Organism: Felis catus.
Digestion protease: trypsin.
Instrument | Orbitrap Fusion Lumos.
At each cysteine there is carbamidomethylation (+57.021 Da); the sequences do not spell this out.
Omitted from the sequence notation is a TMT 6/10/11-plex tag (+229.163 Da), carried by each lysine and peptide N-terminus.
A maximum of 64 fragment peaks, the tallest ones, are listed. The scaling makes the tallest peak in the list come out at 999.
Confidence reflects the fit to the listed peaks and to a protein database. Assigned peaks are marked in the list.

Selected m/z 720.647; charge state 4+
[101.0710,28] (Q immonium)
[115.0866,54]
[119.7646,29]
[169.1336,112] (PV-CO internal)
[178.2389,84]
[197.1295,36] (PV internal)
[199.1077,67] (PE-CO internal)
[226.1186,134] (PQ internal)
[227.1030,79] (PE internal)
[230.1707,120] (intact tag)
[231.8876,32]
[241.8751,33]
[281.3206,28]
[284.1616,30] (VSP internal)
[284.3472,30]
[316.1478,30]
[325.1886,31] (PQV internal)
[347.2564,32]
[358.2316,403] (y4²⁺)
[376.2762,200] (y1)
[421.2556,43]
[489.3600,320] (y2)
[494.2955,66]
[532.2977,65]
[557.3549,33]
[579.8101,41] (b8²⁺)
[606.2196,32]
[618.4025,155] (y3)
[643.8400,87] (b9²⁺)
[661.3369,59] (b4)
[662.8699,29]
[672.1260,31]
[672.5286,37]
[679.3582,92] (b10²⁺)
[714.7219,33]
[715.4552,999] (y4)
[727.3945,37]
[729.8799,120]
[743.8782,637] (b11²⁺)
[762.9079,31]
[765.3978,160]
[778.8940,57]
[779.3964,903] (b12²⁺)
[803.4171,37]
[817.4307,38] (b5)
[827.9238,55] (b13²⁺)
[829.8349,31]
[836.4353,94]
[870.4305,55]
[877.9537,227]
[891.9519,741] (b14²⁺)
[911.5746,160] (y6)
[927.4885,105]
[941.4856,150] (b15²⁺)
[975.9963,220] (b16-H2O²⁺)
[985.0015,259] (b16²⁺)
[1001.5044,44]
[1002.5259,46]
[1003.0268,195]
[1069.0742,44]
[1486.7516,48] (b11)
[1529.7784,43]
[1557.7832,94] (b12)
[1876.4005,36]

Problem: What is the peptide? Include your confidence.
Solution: SQTDRPPFQAEAPQVSPVPELK
Conf.: 99%
Other contenders: -

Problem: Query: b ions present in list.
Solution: b4, b5, b8, b9, b10, b11, b12, b13, b14, b15 and b16.

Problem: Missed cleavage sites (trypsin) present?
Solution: The peptide contains none.

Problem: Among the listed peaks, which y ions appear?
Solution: y1, y2, y3, y4 and y6.